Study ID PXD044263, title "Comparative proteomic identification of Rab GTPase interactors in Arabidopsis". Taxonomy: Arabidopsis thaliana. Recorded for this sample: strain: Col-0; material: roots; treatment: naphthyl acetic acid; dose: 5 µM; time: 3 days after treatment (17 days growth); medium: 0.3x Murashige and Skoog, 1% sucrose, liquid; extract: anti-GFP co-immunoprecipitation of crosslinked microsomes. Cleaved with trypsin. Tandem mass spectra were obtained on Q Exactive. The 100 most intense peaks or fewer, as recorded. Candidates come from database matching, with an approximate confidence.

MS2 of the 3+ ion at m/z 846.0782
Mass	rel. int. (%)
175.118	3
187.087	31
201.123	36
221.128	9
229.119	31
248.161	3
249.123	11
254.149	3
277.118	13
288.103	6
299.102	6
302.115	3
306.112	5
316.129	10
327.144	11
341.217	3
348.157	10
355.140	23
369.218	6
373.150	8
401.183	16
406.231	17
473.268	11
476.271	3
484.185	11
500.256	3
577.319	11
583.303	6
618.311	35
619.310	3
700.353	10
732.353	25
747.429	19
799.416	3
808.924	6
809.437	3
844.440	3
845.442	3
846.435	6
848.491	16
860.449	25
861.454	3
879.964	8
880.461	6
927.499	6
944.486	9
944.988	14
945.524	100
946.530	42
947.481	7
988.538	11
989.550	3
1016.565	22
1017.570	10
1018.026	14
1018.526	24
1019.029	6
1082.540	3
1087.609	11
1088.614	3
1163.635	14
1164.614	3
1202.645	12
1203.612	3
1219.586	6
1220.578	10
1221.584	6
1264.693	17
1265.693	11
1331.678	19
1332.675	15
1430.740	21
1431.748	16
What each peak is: [(248.161, "y2"), (348.157, "int. FEA"), (355.140, "b3-H2O"), (373.150, "b3"), (406.231, "y4"), (484.185, "b4-H2O"), (618.311, "y6"), (619.310, "y6 iso1"), (732.353, "y7"), (808.924, "y15^2"), (844.440, "y16^2"), (860.449, "y8"), (861.454, "y8 iso1"), (879.964, "y17^2"), (880.461, "y17^2 iso1"), (944.486, "y18^2"), (944.988, "y18^2 iso1"), (988.538, "y9"), (989.550, "y9 iso1"), (1018.026, "y19^2"), (1018.526, "y19^2 iso1"), (1019.029, "y19^2 iso2"), (1082.540, "y20^2"), (1087.609, "y10"), (1088.614, "y10 iso1"), (1202.645, "y11"), (1331.678, "y12"), (1332.675, "y12 iso1"), (1430.740, "y13"), (1431.748, "y13 iso1")]
Peptide matches:
1. EGWEFEAASVVEDVKKNPDSATK [99%]
Formula: C111H170N28O40
Precursor error: -0.1 ppm
Intensity explained: 40%
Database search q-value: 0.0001
Order taken from the database: E1-W3, S9-V10, P18-D19, S20-A21, T22-K23
Further peaks fit a co-eluting peptide: VETGM[Oxidation]IKPGM[Oxidation]VVTFAPTGLTTEVK, charge 3, m/z 846.78; its peaks: b2 229.119, y4 476.271, y5 577.319, y7 747.429, y9 945.524, y10 1016.565, y11 1163.635